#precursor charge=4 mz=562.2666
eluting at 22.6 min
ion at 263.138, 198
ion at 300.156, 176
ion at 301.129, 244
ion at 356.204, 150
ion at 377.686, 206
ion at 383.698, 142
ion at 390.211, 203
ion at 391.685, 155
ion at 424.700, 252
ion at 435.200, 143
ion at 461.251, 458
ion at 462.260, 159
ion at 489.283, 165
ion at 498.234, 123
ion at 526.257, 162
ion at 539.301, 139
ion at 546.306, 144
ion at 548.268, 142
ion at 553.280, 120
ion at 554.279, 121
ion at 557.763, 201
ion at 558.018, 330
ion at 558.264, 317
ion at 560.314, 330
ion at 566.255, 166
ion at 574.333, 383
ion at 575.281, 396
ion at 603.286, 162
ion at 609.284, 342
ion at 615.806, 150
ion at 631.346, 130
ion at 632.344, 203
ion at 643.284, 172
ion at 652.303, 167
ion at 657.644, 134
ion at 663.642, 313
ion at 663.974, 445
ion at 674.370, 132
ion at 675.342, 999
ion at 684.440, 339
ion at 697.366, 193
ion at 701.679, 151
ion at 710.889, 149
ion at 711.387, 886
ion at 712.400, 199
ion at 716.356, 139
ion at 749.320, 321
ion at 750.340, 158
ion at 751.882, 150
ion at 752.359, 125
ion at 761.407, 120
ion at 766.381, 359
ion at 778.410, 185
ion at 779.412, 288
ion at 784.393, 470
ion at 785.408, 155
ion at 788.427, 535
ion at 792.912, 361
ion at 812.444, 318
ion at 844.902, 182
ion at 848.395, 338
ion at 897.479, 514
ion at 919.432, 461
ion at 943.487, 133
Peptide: GSIYHSHSFDATMTHIAGWK - firm
Mods: none
Calculated mass: 2245.0375 Da
Explained intensity: 34%
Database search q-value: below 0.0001
Protein's organism: Myxococcus xanthus
Measured neutral mass: 2245.037 Da
Peak assignments: y6²⁺ at 356.204, y3 at 390.211, b7²⁺ at 391.685, b8²⁺ at 435.200, y4 at 461.251, y18⁴⁺ at 526.257, precursor-H2O⁴⁺ at 557.763, precursor-NH3⁴⁺ at 558.018, b5 at 558.264, b10²⁺ at 566.255, y5 at 574.333, y16³⁺ at 609.284, y11²⁺ at 615.806, b12-H2O²⁺ at 643.284, y17³⁺ at 663.642, y17³⁺ M+1 at 663.974, y6 at 711.387, y7 at 812.444, y15²⁺ at 844.902, y8 at 943.487
Probably mixed in: RGPIDTGSLLDANTVR [z=3] - y4 at 489.283, y5 at 560.314, y6 at 675.342, b7 at 697.366, b8 at 784.393, y7 at 788.427, b9 at 897.479

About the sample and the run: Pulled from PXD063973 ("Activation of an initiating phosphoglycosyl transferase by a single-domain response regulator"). The sample was obtained from Myxococcus xanthus DK 1622. The sample: strain: DK1622 background; material: cells. The peptides come from proteins digested with trypsin. Instrument: Orbitrap Exploris 480; fragmentation: HCD.